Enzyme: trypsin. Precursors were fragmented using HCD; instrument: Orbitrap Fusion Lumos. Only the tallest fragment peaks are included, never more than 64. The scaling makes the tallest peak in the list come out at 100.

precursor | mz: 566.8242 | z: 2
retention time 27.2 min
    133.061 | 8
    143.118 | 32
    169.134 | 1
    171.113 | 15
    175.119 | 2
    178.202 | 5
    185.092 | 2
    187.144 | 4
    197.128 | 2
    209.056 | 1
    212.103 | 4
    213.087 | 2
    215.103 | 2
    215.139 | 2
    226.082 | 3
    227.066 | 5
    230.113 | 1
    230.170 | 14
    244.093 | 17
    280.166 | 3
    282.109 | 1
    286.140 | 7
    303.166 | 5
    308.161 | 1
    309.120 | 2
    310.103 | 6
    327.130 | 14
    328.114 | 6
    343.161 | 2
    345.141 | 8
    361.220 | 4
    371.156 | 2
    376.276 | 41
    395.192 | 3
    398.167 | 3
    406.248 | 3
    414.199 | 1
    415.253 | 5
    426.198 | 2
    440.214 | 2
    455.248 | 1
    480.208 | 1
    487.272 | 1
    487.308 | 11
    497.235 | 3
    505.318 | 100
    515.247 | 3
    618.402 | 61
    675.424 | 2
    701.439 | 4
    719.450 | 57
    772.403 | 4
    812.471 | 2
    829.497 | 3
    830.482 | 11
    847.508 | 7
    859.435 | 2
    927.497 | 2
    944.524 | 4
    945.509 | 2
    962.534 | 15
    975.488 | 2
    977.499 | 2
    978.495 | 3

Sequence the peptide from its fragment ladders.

Precursor: m/z 566.8242; charge: 2+; neutral mass: 1131.634 Da.

y ladder from the C-terminus, baseline water + proton = 19.018:
y1 376.276: +357.258 = K(+229.16)
y2 505.318: +129.042 = E
y3 618.402: +113.084 = L/I
y4 719.450: +101.048 = T
y5 847.508: +128.058 = Q
y6 962.534: +115.026 = D
What remains between the final y ion and the whole peptide (MH+)? 170.11 = a gap, perhaps A + V, or G + L/I

b-ion series, N-terminus onward, starting at 1.007 (a proton):
b2 171.113: +170.106 = a gap, perhaps A + V, or G + L/I
b3 286.140: +115.027 = D
b4 414.199: +128.059 = Q
b5 515.247: +101.048 = T
MH+ minus water minus the last b ion: 599.38 = an open gap

Reading, N- to C-terminus: [170.106]DQTLEK(tmt) (unresolved stretches are given as masses). Read L as L or I.

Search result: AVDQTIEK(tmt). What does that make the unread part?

AV weighs 170.106, for the gap of 170.106.
Calculated mass 1131.634 Da; observed 1131.634 Da.

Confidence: 0.99
Fragment annotation: 376.276 y1, 505.318 y2, 618.402 y3, 719.450 y4, 847.508 y5, 962.534 y6, 171.113 b2, 286.140 b3, 414.199 b4, 515.247 b5, 487.308 y2-H2O, 701.439 y4-H2O, 829.497 y5-H2O, 830.482 y5-NH3, 415.253 y5-H2O^2, 944.524 y6-H2O, 945.509 y6-NH3, 497.235 b5-H2O, 143.118 a2, 187.144 internal-TI-CO, 197.128 internal-TI-H2O, 212.103 internal-QT-H2O, 215.103 internal-VD, 215.139 internal-TI, 230.113 internal-QT, 244.093 internal-DQ, 327.130 internal-DQT-H2O, 343.161 internal-VDQ, 345.141 internal-DQT, 230.170 intact tag